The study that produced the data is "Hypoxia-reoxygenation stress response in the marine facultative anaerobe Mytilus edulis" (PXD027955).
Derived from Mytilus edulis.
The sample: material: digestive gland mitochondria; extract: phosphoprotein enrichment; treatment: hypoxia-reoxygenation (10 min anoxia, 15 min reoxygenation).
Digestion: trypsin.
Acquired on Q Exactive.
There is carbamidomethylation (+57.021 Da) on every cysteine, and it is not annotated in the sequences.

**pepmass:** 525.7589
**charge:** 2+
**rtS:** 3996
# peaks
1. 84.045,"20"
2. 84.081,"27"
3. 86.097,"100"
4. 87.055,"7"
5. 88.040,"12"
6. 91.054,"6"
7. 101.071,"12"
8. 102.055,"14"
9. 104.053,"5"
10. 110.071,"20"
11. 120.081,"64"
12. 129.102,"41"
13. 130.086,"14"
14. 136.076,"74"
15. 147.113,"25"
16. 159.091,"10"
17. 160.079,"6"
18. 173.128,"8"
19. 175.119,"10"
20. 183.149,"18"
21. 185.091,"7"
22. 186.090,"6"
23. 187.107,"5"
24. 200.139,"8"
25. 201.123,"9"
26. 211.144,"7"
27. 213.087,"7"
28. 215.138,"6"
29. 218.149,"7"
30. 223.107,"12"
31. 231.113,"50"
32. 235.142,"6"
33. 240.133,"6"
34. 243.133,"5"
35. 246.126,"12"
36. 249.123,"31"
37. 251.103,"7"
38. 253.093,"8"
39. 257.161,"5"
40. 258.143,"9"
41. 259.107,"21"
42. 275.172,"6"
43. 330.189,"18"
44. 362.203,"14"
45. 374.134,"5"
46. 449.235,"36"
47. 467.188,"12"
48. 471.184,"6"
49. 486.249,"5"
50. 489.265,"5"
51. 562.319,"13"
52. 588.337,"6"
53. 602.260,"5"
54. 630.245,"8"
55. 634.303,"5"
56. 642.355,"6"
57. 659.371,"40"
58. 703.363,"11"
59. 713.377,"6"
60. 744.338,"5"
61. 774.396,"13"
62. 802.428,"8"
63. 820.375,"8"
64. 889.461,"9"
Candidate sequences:
1. EFDPLSSQK - 0.99
Modified residues: none
Theoretical neutral mass: 1049.5029 Da
Mass error: +0.3 ppm
Cleavages seen: 7 of 8
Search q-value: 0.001
Protein's organism: Mytilus edulis
Peak labels: Imm-E-H2O (84.045), Imm-K-NH3 (84.081), Imm-L/I (86.097), Imm-D (88.040), Imm-Q (101.071), a1 (102.055), Imm-F (120.081), y1-H2O (129.102), y1-NH3 (130.086), y1 (147.113), internal LS-CO (173.128), internal PL-CO (183.149), internal DP-CO (185.091), internal LS (201.123), internal PL (211.144), internal DP (213.087), a2 (249.123), y2-H2O (257.161), y2-NH3 (258.143), b2-H2O (259.107), y2 (275.172), y6(2+) (330.189), y3 (362.203), b3-H2O (374.134), y4 (449.235), b4-H2O (471.184), y5 (562.319), y6 (659.371), y7 (774.396)